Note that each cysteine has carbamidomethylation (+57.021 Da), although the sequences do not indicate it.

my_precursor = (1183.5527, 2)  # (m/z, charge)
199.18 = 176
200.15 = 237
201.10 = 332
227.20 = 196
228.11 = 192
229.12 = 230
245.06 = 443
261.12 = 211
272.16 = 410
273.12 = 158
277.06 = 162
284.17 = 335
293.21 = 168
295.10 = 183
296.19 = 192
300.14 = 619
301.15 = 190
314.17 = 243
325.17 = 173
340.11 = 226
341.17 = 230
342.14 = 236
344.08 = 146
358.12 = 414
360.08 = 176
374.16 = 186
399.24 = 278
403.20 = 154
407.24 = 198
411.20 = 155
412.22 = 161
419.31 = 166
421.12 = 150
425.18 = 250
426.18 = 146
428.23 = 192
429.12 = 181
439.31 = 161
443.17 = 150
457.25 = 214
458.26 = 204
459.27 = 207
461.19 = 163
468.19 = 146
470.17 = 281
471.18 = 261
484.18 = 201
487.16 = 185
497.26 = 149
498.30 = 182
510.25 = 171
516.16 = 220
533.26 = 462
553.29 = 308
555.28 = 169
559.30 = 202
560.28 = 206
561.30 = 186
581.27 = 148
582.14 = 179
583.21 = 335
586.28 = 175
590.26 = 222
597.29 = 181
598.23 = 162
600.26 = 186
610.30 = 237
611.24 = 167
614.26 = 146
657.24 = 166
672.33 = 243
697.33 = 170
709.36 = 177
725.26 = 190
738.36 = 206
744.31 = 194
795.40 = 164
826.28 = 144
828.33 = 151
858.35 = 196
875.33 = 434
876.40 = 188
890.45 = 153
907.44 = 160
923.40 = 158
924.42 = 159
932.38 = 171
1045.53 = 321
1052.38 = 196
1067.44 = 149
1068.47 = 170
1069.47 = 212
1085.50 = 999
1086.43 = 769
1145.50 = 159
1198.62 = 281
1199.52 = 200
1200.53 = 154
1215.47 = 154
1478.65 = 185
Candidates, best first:
  EDLLFEAAYVYEQANNWYK	90%
Modifications: none
Monoisotopic mass: 2365.0903 Da
Share of listed intensity explained: 13%
Backbone bonds with an ion: 7 of 18
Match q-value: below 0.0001
Taxon: Trichodesmium erythraeum
Assignments: 245.06 [b2], 340.11 [b3-H2O], 358.12 [b3], 443.17 [a4], 590.26 [a5], 600.26 [b5-H2O], 610.30 [y4], 795.40 [y6], 875.33 [y14++], 923.40 [y7], 1052.38 [y8 or b9], 1215.47 [y9]

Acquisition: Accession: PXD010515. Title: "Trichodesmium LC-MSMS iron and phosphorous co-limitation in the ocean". In terms of species, the sample is from Trichodesmium erythraeum IMS101. The sample: strain: IMS101. The proteins were cleaved with trypsin. Instrument for these spectra: Orbitrap Fusion. Fragment masses are of low resolution, good to about 0.5 m/z.